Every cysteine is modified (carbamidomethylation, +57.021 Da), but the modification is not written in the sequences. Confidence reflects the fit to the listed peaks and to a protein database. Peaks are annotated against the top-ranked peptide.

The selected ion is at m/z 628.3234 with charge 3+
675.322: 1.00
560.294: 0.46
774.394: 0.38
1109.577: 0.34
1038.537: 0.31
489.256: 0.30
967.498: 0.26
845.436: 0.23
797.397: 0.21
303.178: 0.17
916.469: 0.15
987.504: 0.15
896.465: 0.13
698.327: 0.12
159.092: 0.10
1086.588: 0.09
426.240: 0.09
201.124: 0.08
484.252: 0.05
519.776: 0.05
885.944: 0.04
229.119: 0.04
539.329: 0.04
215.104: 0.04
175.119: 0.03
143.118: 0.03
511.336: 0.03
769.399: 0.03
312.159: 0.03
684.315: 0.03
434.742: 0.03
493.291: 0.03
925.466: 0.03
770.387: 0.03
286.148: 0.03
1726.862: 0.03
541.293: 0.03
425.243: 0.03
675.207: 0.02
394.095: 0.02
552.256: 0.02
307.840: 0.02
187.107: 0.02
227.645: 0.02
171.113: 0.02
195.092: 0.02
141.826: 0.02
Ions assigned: 175.119 = y1 +R, 303.178 = y3 +GA, 489.256 = y4 +W, 560.294 = y5 +A, 675.322 = y6 +D, 774.394 = y7 +V, 845.436 = y8 +A, 916.469 = y9 +A, 987.504 = y10 +A, 229.119 = b2 +LD, 698.327 = b6, 797.397 = b7 +V, 896.465 = b8 +V, 967.498 = b9 +A, 484.252 = b9 2+, 1038.537 = b10 +A, 519.776 = b10 2+, 1109.577 = b11 +A, 286.148 = y3-NH3, 201.124 = a2, 769.399 = a7, 143.118 = int(VA-CO), 171.113 = int(VA), 187.107 = int(VD-CO), 215.104 = int(VD), 159.092 = imm(W)
Assignment: LDQFGHVVAAAVDAWGAR (secure, 99%)
Molecular formula: C85H127N25O24; Monoisotopic mass: 1881.9486 Da; Explained intensity: 87%; Bonds covered: 12 of 17; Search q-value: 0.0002; Precursor neutral mass: 1881.948 Da; Order taken from the database: L1-D2, Q3-H6, G16-A17

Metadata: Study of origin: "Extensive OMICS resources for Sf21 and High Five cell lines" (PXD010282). The study covers Spodoptera frugiperda and Trichoplusia ni. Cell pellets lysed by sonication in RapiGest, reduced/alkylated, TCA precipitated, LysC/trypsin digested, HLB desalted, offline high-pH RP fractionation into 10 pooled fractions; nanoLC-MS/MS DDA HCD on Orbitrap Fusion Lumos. Experimental condition: strain: High Five; material: cells; extract: tryptic peptides, high pH reversed-phase prefractionated; method: MaxQuant Andromeda peak list, HCD FTMS. enzyme=trypsin. Note that fragments of known charge are reported as if singly charged.